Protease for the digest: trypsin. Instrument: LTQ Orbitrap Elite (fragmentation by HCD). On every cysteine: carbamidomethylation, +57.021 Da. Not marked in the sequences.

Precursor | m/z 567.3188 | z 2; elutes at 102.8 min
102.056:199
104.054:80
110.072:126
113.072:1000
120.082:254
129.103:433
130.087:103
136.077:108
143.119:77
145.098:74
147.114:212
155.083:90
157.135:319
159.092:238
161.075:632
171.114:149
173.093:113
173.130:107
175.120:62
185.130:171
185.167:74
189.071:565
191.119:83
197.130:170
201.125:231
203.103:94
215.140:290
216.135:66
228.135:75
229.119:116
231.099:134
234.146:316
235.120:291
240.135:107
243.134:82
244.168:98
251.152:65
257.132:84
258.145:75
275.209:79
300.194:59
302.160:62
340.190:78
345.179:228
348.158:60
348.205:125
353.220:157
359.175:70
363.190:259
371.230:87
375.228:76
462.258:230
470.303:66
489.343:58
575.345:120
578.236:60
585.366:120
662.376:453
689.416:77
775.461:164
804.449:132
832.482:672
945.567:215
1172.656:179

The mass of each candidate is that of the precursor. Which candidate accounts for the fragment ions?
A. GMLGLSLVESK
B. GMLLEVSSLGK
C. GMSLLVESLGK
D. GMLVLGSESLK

Choice A, GMLGLSLVESK. How many b and y ions does each candidate match? 11 for A, 4 for B, 3 for C and 4 for D.

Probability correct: 99%
Labelled peaks: y8 at 832.482, a2 at 161.075, b2 at 189.071, y6 at 662.376, y1-H2O at 129.103, y2 at 234.146, y3 at 363.190, y4 at 462.258, y3-H2O at 345.179, y9 at 945.567, y1 at 147.114, Imm-E at 102.056, y7 at 775.461, y5 at 575.345, int. GLS-H2O at 240.135, y1-NH3 at 130.087, int. LGLS at 371.230, Imm-M at 104.054, int. GLS at 258.145, b4 at 359.175, y2-H2O at 216.135, int. SLV at 300.194